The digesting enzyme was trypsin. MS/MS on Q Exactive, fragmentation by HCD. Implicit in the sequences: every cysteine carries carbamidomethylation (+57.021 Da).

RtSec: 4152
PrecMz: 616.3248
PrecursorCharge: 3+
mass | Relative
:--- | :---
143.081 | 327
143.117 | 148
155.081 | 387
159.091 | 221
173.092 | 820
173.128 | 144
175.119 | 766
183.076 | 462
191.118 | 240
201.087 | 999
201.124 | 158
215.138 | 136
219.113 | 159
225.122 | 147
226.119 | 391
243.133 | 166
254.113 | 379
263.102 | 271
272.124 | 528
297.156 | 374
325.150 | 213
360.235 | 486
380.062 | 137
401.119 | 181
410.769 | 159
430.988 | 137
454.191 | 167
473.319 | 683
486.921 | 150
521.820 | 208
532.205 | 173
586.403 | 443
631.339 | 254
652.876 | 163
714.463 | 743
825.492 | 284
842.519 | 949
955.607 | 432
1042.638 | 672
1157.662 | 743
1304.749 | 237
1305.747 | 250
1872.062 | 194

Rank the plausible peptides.
EAAAEAFDSLQQILGKR, probability 0.99

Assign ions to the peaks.
201.087 = b(2) | 842.519 = y(7) | 173.092 = a(2) | 175.119 = y(1) | 1157.662 = y(10) | 714.463 = y(6) | 473.319 = y(4) | 1042.638 = y(9) | 272.124 = b(3) | 360.235 = y(3) | 183.076 = b(2)-H2O | 586.403 = y(5) | 955.607 = y(8) | 254.113 = b(3)-H2O | 143.081 = int. AA | 825.492 = y(7)-NH3 | 263.102 = int. FD | 191.118 = int. AF-CO | 325.150 = b(4)-H2O | 521.820 = y(9)++ | 454.191 = b(5)-H2O | 652.876 = y(11)++ | 219.113 = int. AF | 201.124 = int. SL | 173.128 = int. SL-CO

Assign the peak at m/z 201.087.
The ion b(2) gives the peak at m/z 201.087; it corresponds to the first 2 residues (EA), charge 1+.

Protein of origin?
eIF-2-alpha kinase activator GCN1 (MMYC01_202657, A0A175WD14), residues 1998 to 2014.

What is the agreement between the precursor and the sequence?
Against the calculated m/z of 616.3268, the error is -3.2 ppm.

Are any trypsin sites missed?
1 in total, after K16.